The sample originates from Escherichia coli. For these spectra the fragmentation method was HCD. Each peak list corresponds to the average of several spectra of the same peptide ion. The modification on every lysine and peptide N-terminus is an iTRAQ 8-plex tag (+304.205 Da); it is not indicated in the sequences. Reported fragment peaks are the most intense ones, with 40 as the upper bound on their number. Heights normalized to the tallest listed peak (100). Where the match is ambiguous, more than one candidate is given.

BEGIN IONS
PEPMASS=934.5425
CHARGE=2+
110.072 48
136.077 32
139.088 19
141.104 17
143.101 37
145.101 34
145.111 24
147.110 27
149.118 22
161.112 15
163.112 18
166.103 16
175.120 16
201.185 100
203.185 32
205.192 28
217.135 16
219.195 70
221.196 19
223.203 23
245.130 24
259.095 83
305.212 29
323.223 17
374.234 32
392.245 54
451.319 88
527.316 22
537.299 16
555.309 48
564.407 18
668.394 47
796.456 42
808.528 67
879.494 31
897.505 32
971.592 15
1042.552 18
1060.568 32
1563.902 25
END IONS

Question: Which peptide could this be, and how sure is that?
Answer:
1. SYLQTYPFIK (confidence 99%)

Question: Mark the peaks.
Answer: 136.08: immonium Y | 217.14: int(PF-CO) | 245.13: int(PF) | 305.21: tag ion | 392.25: b1 | 451.32: y1 | 527.32: a2 | 537.30: b2-H2O | 555.31: b2 | 564.41: y2 | 668.39: b3 | 796.46: b4 | 808.53: y4 | 879.49: b5-H2O | 897.51: b5 | 971.59: y5 | 1042.55: b6-H2O | 1060.57: b6

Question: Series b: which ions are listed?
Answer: b1, b2, b3, b4, b5 and b6.